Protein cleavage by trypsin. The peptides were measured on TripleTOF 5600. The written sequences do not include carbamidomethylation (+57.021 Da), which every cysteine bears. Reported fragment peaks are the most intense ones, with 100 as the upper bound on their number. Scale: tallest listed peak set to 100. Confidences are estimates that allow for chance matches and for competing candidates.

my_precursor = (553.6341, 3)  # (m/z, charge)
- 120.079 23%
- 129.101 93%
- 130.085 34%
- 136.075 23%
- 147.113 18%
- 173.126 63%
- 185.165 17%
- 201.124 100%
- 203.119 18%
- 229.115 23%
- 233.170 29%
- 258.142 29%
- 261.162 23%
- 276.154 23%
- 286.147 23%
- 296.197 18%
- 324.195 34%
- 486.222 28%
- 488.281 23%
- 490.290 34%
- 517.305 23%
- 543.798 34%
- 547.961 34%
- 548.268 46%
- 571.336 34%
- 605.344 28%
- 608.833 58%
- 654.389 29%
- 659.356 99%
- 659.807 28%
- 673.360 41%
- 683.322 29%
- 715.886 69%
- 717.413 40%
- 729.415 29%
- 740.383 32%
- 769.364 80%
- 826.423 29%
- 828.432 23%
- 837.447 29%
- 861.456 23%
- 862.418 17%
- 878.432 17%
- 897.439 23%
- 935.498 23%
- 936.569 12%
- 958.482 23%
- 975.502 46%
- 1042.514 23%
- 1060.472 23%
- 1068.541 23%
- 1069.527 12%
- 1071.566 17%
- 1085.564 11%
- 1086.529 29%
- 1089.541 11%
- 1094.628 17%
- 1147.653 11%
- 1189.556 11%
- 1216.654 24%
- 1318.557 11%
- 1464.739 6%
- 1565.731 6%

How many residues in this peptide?
Residue count: 14.

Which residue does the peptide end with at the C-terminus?
Lysine (K)

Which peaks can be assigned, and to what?
147.11: y1 +K
276.15: y2 +E
490.29: y4 +TI
861.46: y7 +QKD
975.50: y8 +N
1216.65: y10 +LQ
608.83: y10(2+)
659.36: y11(2+) +T
715.89: y12(2+) +L
229.12: b2 +EV
129.10: y1-H2O
130.09: y1-NH3
258.14: y2-H2O
958.48: y8-NH3
1085.56: y9-H2O
1086.53: y9-NH3
324.20: b3-H2O
201.12: a2
547.96: prec-NH3(3+)

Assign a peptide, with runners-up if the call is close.
EVLTLQNQKDTIEK
Assignment confidence: very high, 99%